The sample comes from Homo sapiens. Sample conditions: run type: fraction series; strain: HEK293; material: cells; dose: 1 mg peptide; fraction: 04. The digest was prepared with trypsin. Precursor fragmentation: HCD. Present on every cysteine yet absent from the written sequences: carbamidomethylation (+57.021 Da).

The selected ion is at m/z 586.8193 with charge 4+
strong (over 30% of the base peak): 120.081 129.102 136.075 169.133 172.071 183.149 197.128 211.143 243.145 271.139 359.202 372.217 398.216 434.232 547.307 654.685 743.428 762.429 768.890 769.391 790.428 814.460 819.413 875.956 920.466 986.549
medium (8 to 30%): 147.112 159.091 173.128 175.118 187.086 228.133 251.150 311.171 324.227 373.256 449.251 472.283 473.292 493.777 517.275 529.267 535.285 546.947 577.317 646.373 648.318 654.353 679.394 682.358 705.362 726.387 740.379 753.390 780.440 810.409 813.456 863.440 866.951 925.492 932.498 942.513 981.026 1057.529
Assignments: 175.118 is y1 | 373.256 is y3 | 726.387 is y6 | 863.440 is y7 | 920.466 is y8 | 1057.529 is y9 | 529.267 is y9++ | 648.318 is y11++ | 740.379 is y13++ | 768.890 is y14++ | 819.413 is y15++ | 875.956 is y16++ | 932.498 is y17++ | 981.026 is y18++ | 654.353 is y18+++ | 172.071 is b2 | 271.139 is b3 | 810.409 is y15-H2O++ | 866.951 is y16-H2O++ | 243.145 is a3 | 324.227 is internal LPL | 654.685 is y18+++ isotope | 769.391 is y14++ isotope
Suggested sequence: (+43.01)-AGVLPLLTGAITHHGHHTDVVR (99%)
Modifications: carbamylation on the N-terminus
Elemental formula: C103H166N34O29
Theoretical neutral mass: 2343.2560 Da
Precursor error: -3.4 ppm
Backbone bonds with an ion: 15 of 21
Neutral mass: 2343.248 Da